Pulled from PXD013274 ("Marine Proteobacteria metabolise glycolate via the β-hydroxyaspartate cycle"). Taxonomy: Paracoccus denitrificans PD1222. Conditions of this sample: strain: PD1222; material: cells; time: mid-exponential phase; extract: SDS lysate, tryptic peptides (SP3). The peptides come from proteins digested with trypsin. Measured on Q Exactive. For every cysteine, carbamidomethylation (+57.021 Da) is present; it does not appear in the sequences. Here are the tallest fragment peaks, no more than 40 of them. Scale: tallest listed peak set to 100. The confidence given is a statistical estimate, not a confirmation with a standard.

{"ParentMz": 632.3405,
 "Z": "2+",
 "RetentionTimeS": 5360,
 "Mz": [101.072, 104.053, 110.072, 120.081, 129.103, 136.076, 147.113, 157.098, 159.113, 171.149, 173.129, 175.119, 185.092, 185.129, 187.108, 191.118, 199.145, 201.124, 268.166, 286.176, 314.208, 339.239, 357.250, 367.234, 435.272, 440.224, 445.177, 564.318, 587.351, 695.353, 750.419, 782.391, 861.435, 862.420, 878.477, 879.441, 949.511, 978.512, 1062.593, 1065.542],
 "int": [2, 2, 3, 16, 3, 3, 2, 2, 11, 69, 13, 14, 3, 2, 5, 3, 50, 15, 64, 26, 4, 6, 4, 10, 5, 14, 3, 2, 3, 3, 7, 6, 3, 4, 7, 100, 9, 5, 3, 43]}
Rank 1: VVSVPSMELFR (almost certain)
Mods: none
Formula: C57H94N14O16S
Theoretical neutral mass: 1262.6693 Da
Precursor mass error: -2.3 ppm
Backbone bonds with an ion: 8 of 10
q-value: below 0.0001
Protein match: Transketolase (Pden_1275, A1B1I6)
Residues: 583-593
Order taken from the database: L9-F10
Explained peaks: 104.053: imm. M, 120.081: imm. F, 157.098: internal-PS-CO, 159.113: internal-VS-CO, 171.149: a2, 175.119: y1, 185.092: internal-PS, 187.108: internal-VS, 199.145: b2, 268.166: b3-H2O, 286.176: b3, 367.234: b4-H2O, 435.272: y3, 440.224: y7 2+, 445.177: internal-PSME, 564.318: y4, 695.353: y5, 782.391: y6, 861.435: y7-H2O, 862.420: y7-NH3, 879.441: y7, 978.512: y8, 1065.542: y9
Probable second peptide in the scan: SLLAQYVELAR (2+, m/z 631.86): 201.124: b2, 314.208: b3, 587.351: y5, 750.419: y6, 878.477: y7, 949.511: y8, 1062.593: y9